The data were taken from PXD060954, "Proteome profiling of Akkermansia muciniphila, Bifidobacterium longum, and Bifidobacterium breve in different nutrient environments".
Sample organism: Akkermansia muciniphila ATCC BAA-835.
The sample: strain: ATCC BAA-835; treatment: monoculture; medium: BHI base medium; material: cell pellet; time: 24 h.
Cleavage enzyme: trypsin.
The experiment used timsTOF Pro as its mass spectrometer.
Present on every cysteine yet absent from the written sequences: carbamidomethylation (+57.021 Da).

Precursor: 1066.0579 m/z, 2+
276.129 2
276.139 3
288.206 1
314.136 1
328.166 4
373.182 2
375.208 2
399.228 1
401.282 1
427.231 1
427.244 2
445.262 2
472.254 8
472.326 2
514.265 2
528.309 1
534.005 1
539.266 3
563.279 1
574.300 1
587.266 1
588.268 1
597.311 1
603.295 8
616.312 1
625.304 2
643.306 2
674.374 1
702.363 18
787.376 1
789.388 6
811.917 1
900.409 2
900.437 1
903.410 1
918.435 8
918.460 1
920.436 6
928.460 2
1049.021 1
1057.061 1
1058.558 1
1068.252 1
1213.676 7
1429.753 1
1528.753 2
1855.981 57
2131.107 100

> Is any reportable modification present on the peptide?
No modifications to list.

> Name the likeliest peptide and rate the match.
FQPVMVSEPSVEDTIAILR, probability 99%

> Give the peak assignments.
276.139 [b2], 288.206 [y2], 314.136 [int. SEP], 328.166 [int. PVM], 373.182 [b3], 401.282 [y3], 472.254 [b4], 472.326 [y4], 514.265 [int. PVMVS], 603.295 [b5], 643.306 [int. PVMVSE], 702.363 [b6], 789.388 [b7], 900.437 [b8-H2O], 918.435 [b8], 1057.061 [precursor-H2O 2+], 1213.676 [y11], 1429.753 [y13], 1855.981 [y17], 2131.107 [precursor]

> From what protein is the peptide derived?
Chaperone protein ClpB (clpB, B2UQD4), residues 332 to 350.

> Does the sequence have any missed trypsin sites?
None.

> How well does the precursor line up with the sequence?
Compared with the calculated m/z (1066.0588), the error amounts to -0.9 ppm.